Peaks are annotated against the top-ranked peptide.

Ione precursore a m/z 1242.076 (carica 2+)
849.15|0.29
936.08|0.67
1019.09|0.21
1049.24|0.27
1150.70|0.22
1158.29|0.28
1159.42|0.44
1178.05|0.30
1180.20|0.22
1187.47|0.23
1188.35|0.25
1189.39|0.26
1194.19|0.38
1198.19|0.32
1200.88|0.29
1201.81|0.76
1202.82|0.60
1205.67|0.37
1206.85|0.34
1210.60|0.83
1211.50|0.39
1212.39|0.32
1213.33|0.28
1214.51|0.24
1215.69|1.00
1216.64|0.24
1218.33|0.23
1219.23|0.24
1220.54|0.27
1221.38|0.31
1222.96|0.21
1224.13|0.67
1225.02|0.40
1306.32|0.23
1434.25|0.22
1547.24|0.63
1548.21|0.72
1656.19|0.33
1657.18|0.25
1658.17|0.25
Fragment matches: y8 849.15, y9 +S 936.08, y10 +I 1049.24, b11 1158.29, b13 +FE 1434.25, b22^2 1159.42, y21^2 or y11 1178.05
Best match: GAEDVINKPYAFEISTGGGYTM[Oxidation]F (confidence 0.80)

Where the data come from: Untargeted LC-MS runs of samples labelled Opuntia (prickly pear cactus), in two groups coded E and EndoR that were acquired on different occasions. Digested with trypsin. Fragmentation mode: CID. MS2 resolution: low (0.5 m/z tolerance).